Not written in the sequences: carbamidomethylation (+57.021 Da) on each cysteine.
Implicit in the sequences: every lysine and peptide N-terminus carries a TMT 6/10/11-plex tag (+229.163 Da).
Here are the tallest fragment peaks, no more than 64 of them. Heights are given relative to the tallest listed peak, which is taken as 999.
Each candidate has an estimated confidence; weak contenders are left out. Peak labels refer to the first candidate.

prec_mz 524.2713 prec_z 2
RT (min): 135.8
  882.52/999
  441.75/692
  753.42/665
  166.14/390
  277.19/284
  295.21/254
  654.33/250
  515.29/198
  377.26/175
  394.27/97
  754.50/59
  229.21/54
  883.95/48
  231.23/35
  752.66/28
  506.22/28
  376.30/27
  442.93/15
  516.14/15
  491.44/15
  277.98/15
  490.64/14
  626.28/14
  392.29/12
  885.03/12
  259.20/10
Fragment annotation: 166.14 -> y1, 295.21 -> y2, 394.27 -> y3, 654.33 -> b4, 753.42 -> b5, 882.52 -> b6, 277.19 -> y2-H2O, 376.30 -> y3-H2O, 377.26 -> y3-NH3, 515.29 -> precursor-H2O(2+), 754.50 -> b5 iso1
Likeliest peptide: GFGYVEF (almost certain, 98%)
Elemental formula: C49[13C]4H71N8[15N]O13
Matched intensity: 77%
Cleavages seen: 3 of 6
Protein match: Nucleolin S homeolog (PAPYR_8034, A0ABQ8UBH7)
Protein's organism: Paratrimastix pyriformis
Precursor neutral mass: 1046.528 Da
Stretches of unproven order: G1-Y4

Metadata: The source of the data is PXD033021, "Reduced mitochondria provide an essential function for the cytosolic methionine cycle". Species: Paratrimastix pyriformis. Sample conditions: material: cells; tmt channels: differential centrifugation subcellular fractions (LOPIT). Enzymatic digestion was performed using trypsin. Instrument used: Orbitrap Fusion. Fragmentation used: CID. Expect fragment mass errors of up to 0.5 m/z.